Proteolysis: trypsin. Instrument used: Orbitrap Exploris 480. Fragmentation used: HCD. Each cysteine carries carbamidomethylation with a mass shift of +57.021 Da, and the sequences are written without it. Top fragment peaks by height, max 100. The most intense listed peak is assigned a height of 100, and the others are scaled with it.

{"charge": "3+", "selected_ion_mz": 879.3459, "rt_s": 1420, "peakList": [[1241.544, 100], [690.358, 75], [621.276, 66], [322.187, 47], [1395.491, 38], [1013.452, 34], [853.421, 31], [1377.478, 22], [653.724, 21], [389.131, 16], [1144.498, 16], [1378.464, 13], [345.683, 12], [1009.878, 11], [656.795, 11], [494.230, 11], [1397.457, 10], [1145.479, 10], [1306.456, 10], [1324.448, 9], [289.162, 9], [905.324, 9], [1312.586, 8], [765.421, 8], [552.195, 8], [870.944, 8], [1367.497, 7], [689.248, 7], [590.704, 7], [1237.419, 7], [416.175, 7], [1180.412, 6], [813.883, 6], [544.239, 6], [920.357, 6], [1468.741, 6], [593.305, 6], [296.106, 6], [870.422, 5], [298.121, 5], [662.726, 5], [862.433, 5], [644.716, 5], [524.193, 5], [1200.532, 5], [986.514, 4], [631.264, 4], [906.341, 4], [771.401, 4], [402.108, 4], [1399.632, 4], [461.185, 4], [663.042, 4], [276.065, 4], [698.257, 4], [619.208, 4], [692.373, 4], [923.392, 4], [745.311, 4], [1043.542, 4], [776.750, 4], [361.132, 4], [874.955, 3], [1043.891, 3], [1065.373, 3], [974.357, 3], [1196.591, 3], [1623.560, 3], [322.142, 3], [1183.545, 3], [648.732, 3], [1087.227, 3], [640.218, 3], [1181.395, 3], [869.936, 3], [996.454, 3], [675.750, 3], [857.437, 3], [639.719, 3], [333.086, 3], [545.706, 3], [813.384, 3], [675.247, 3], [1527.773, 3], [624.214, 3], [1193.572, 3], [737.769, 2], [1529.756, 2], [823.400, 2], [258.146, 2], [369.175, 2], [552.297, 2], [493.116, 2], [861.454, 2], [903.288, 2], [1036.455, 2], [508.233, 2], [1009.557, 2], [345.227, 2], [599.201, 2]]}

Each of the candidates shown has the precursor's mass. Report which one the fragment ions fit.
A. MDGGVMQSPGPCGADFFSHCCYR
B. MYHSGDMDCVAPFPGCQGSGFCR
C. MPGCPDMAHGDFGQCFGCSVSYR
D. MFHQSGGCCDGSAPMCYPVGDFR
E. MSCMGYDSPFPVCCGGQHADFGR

Option D: MFHQSGGCCDGSAPMCYPVGDFR. Matches (b and y ions) = 0 for A, 0 for B, 0 for C, 26 for D and 1 for E.

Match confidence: 99%
Interpreted peaks: 322.19 y2 | 494.23 y4 | 593.31 y5 | 690.36 y6 | 345.68 y6++ | 853.42 y7 | 1013.45 y8 | 1144.50 y9 | 1241.54 y10 | 621.28 y10++ | 1312.59 y11 | 656.80 y11++ | 1399.63 y12 | 416.18 b3 | 544.24 b4 | 631.26 b5 | 745.31 b7 | 1065.37 b9 | 1180.41 b10 | 590.70 b10++ | 1237.42 b11 | 619.21 b11++ | 1324.45 b12 | 662.73 b12++ | 1395.49 b13 | 698.26 b13++ | 1306.46 b12-H2O | 653.72 b12-H2O++ | 1377.48 b13-H2O | 1378.46 b13-NH3 | 689.25 b13-H2O++ | 737.77 b14-H2O++ | 1367.50 a13 | 276.07 int CD | 333.09 int CDG | 369.18 int PVGD | 389.13 int PMC | 493.12 int GCCD | 552.20 int PMCY